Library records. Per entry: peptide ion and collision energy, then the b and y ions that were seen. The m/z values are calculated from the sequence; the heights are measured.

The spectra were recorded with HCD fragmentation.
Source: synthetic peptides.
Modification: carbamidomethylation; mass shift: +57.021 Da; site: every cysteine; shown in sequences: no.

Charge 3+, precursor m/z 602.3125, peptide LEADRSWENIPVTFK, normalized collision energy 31
147.113 = 12 y1+
243.134 = 34 b2+
294.181 = 16 y2+
296.179 = 15 y5++
314.171 = 1 b3+
395.229 = 28 y3+
429.709 = 2 b7++
494.230 = 3 b8++
494.297 = 5 y4+
551.252 = 9 b9++
585.299 = 4 b5+
591.350 = 95 y5+
607.794 = 1 b10++
672.331 = 4 b6+
688.870 = 8 y11++
704.434 = 4 y6+
746.383 = 8 y12++
781.902 = 100 y13++
818.477 = 11 y7+
846.423 = 52 y14++
858.410 = 8 b7+
947.520 = 5 y8+
987.453 = 12 b8+
1101.496 = 39 b9+
1214.580 = 5 b10+
1220.631 = 1 y10+

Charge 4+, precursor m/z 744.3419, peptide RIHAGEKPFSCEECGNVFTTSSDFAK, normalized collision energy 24
147.113 = 5 y1+
218.150 = 3 y2+
365.218 = 6 y3+
396.727 = 3 b7++
428.706 = 3 y8++
502.240 = 8 y9++
567.277 = 10 y5+
567.921 = 7 b14+++
624.942 = 36 b16+++
642.319 = 9 b11++
654.309 = 28 y6+
657.965 = 61 b17+++
664.353 = 5 b6+
706.841 = 21 b12++
717.322 = 10 y13++
755.357 = 48 y7+
771.362 = 18 b13++
851.377 = 11 b14++
856.405 = 85 y8+
879.888 = 14 b15++
936.909 = 100 b16++
986.444 = 83 b17++
1003.473 = 79 y9+
1059.978 = 13 b18++
1102.542 = 11 y10+
1110.502 = 3 b19++
1216.584 = 3 y11+

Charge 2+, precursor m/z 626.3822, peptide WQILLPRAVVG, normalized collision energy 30
175.108 = 5 y2+
315.145 = 88 b2+
428.229 = 26 b3+
489.798 = 2 b8++
501.314 = 1 y5+
539.332 = 1 b9++
541.313 = 8 b4+
598.367 = 60 y6+
654.397 = 2 b5+
711.451 = 34 y7+
824.535 = 72 y8+
937.619 = 100 y9+
1065.678 = 9 y10+
1077.657 = 4 b9+

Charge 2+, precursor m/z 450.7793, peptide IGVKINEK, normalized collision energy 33
147.113 = 100 y1+
171.113 = 56 b2+
270.181 = 9 b3+
276.155 = 17 y2+
316.192 = 20 y5++
365.727 = 9 y6++
390.198 = 72 y3+
394.237 = 40 y7++
398.276 = 35 b4+
503.282 = 92 y4+
511.360 = 6 b5+
631.377 = 78 y5+
730.446 = 26 y6+
754.446 = 7 b7+
787.467 = 44 y7+

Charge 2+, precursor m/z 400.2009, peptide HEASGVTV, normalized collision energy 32
110.071 = 77 immonium H
118.086 = 78 y1+
219.134 = 100 y2+
267.109 = 99 b2+
338.146 = 21 b3+
341.661 = 12 b7++
425.178 = 10 b4+
482.199 = 99 b5+
581.268 = 90 b6+
682.315 = 13 b7+

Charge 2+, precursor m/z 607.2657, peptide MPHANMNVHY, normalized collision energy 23
182.081 = 12 y1+
319.140 = 6 y2+
366.159 = 3 b3+
418.208 = 1 y3+
437.197 = 2 b4+
493.219 = 100 y8++
516.729 = 14 b9++
541.745 = 12 y9++
777.335 = 4 y6+
848.372 = 6 y7+
895.391 = 7 b8+
985.431 = 5 y8+
1032.450 = 4 b9+

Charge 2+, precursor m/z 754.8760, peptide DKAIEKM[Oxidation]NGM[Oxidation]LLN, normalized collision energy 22
133.061 = 4 y1+
244.129 = 12 b2+
246.145 = 6 y2+
315.166 = 6 b3+
359.229 = 4 y3+
428.250 = 17 b4+
557.293 = 7 b5+
563.286 = 5 y5+
575.765 = 5 b10++
632.307 = 27 b11++
633.315 = 2 y11++
677.329 = 2 y6+
688.849 = 100 b12++
697.363 = 13 y12++
832.423 = 3 b7+
946.466 = 4 b8+
952.459 = 5 y8+
1081.502 = 9 y9+
1150.523 = 2 b10+
1194.586 = 6 y10+
1265.623 = 7 y11+

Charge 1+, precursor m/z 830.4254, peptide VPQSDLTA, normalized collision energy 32
191.103 = 7 y2+
197.128 = 32 b2+
325.187 = 41 b3+
412.219 = 20 b4+
527.246 = 100 b5+
640.330 = 54 b6+
731.357 = 78 y7+
741.378 = 19 b7+

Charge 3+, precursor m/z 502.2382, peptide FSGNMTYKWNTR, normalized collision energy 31
175.119 = 7 y1+
235.108 = 9 b2+
276.167 = 4 y2+
292.129 = 6 b3+
352.696 = 2 y5++
390.210 = 11 y3+
434.227 = 5 y6++
484.751 = 8 y7++
550.271 = 15 y8++
576.289 = 39 y4+
607.293 = 8 y9++
635.803 = 55 y10++
679.320 = 100 y11++
704.384 = 23 y5+
867.447 = 27 y6+
968.495 = 22 y7+
1099.535 = 6 y8+